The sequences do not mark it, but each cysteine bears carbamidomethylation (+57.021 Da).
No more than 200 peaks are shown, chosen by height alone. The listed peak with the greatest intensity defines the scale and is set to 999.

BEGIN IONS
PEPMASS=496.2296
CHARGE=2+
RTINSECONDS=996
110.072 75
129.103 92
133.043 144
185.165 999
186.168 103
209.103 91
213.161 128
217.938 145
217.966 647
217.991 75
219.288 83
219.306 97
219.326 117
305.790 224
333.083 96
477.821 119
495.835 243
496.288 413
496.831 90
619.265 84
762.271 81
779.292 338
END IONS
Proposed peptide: LVCGDKDQG - 0.90
Molecular formula: C39H66N12O16S; Calculated mass: 990.4440 Da; Matched intensity: 42%; Bonds covered: 2 of 8; Neutral mass: 990.445 Da; Residues the ladder does not order: L1-V2, G4-G9
Peak identities:
- 133.043: immonium C(cam)
- 185.165: a2
- 186.168: a2 13C
- 213.161: b2
- 619.265: y6
- 762.271: y7-17
- 779.292: y7

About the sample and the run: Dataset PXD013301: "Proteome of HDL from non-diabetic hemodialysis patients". The material is from Homo sapiens. Recorded for this sample: material: HDL from plasma; clinical group: healthy control (potential kidney donor). Peptides were produced with trypsin as the protease. Data acquired on Q Exactive.